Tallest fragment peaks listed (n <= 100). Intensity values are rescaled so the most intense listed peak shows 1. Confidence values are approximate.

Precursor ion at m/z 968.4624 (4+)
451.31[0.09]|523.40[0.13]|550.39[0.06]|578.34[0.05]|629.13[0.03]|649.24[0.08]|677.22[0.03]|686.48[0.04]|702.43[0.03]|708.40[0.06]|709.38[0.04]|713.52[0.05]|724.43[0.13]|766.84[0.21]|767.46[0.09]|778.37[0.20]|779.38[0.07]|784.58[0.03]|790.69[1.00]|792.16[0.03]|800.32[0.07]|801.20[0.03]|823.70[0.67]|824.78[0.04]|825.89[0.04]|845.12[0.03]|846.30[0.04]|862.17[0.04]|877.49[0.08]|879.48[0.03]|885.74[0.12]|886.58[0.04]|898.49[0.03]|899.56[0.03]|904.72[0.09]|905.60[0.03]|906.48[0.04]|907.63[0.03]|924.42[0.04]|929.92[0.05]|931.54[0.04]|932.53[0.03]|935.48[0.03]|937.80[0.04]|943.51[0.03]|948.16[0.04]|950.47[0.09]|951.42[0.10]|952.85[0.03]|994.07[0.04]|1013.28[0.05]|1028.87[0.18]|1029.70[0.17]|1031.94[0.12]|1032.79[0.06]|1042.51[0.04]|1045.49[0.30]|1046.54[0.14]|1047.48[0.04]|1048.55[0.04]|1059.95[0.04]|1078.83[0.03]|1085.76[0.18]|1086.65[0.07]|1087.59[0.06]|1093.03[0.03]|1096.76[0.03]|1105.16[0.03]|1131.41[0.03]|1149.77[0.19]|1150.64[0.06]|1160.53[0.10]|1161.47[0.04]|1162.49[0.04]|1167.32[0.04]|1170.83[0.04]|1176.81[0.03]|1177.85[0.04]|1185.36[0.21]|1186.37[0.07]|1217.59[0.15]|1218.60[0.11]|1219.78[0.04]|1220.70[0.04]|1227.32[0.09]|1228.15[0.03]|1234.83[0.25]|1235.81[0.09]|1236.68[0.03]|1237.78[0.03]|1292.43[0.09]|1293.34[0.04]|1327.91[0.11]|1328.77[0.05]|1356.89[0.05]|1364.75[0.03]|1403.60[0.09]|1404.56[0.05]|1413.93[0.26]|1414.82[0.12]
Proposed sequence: [+304.2071]-EPATMSWLEENVHEVLQAVDAGDPAVEAC[+57.0215]ENR - 0.99
Modified residues: a TMTpro tag on the N-terminus and carbamidomethylation on C29; Calculated mass: 3869.8161 Da; Explained intensity: 33%; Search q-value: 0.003; Taxon: Homo sapiens; Precursor neutral mass: 3869.820 Da; Order taken from the database: E1-L16, P24-A25, C29-R32
Fragment ions: y4+ at 578.34, y5+ at 649.24, y6+ at 778.37, y7+ at 877.49, y9+ at 1045.49, y9++ at 523.40, y10+ at 1160.53, y11+ at 1217.59, y13+ at 1403.60, b16++ at 1085.76, b17++ at 1149.77, b18++ at 1185.36, b19++ at 1234.83, b20++ at 1292.43, b21++ at 1327.91, b23++ at 1413.93, y6+ M+1 at 779.38, y9+ M+1 at 1046.54, y10+ M+1 at 1161.47, y11+ M+1 at 1218.60, y13+ M+1 at 1404.56

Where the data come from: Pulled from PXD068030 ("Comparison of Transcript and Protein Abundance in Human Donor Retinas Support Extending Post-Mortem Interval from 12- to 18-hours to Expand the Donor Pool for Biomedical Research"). The biological material was derived from Homo sapiens. Sample details: material: retina (macular punch inferior to fovea); mixed in multiplex: post-mortem interval 12 h and 18 h, 7 donors; fraction: high pH fraction 23% acetonitrile. Protease: trypsin. How were the spectra acquired? On Orbitrap Eclipse, using CID. Fragments were measured at unit resolution, so match them within 0.5 m/z.